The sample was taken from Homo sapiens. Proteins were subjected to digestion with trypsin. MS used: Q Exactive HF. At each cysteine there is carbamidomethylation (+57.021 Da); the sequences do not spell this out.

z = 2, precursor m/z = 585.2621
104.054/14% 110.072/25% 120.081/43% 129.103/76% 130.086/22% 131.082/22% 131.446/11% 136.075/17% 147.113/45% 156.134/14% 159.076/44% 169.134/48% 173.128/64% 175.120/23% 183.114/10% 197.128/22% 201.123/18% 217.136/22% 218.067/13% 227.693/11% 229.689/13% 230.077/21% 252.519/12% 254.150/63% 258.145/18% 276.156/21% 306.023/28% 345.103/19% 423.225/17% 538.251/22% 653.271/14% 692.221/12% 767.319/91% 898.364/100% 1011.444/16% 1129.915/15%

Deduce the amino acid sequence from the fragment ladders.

The precursor at m/z 585.2621, charge 2+, has a neutral mass of 1168.510 Da.

y-ion ladder, read starting at the C-terminus, from H2O plus a proton (19.018):
y1 147.113: +128.095 = K
y2 276.156: +129.043 = E
y3 423.225: +147.069 = F
y4 538.251: +115.026 = D
y6 767.319: +229.068 = perhaps D + N (order unknown)
y7 898.364: +131.045 = M
y8 1011.444: +113.080 = L/I
Remaining mass between the last y ion and MH+: 158.07 = perhaps A + S, or G + T (order unknown)

Putting the steps together: (158.07 Da)LM(229.068 Da)DFEK. This is not a full sequence. Leu and Ile weigh the same, so both are written L.

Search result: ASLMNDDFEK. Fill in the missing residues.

158.07 = AS (calculated 158.069)
229.068 = ND (calculated 229.070)
Calculated mass 1168.507 Da; observed 1168.510 Da.

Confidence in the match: high
Ions assigned: y7+ 898.364; y6+ 767.319; y1-H2O+ 129.103; int. SL-CO 173.128; b3-H2O+ 254.150; y1+ 147.113; b2+ 159.076; F immonium 120.081; a2+ 131.082; y4+ 538.251; y1-NH3+ 130.086; int. ND 230.077; y2+ 276.156; int. NDD 345.103; y2-H2O+ 258.145; int. SL 201.123; y3+ 423.225; y8+ 1011.444; M immonium 104.054; int. SL-H2O 183.114